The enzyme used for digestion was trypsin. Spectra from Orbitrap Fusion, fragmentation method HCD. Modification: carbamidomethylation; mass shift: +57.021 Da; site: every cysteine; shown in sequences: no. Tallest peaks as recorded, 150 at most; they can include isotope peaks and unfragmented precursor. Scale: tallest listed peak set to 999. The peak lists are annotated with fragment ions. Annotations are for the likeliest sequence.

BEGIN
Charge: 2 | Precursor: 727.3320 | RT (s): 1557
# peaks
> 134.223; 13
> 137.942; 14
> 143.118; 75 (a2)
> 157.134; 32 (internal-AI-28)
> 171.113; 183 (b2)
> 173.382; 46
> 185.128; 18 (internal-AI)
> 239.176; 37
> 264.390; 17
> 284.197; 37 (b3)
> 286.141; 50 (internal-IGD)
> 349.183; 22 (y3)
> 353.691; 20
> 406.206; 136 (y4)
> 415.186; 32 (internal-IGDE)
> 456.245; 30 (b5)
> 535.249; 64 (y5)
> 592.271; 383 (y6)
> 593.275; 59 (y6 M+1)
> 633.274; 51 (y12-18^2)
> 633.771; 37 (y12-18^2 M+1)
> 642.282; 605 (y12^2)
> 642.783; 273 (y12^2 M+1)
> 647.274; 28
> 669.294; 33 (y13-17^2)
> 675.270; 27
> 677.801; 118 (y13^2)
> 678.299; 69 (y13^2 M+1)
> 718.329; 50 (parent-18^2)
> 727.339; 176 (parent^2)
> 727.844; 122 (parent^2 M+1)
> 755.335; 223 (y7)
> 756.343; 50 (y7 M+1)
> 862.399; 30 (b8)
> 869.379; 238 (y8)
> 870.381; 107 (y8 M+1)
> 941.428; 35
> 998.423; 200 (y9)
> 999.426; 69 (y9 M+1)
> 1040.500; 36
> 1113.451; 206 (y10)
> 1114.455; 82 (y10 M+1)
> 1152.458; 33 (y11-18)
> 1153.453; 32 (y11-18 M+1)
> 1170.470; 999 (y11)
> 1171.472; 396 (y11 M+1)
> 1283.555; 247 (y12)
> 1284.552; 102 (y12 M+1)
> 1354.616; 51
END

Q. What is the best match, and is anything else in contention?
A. VAIGDENYGEGSSR, 0.99

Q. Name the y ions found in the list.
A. y3, y4, y5, y6, y7, y8, y9, y10, y11, y12 and y13.

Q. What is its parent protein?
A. aconitate hydratase (acoA3, A0A0D8FRU2), residues 631 to 644.

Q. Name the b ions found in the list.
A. b2, b3, b5 and b8.